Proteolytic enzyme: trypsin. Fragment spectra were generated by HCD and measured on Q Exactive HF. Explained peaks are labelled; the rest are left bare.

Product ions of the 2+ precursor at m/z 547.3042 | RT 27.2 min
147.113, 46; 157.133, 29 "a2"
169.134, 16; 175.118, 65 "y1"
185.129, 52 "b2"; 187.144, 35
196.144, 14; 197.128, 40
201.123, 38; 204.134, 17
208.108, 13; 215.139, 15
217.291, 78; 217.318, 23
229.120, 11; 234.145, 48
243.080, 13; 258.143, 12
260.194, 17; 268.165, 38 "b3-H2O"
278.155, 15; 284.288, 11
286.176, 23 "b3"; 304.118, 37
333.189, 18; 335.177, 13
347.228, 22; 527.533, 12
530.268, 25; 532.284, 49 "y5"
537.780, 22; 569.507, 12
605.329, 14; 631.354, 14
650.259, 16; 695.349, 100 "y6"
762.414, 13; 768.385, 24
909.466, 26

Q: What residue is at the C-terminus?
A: It is arginine (R).

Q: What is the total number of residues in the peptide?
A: 10 residues in total.

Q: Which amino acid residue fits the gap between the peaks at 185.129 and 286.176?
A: Taking the difference yields 101.047, in agreement with threonine (T), residue mass 101.048.

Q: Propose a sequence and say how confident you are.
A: LATIYAAQSR (prob. 0.99)

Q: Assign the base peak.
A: The m/z 695.349 peak is y6, meaning the last 6 residues (YAAQSR), charge 1+.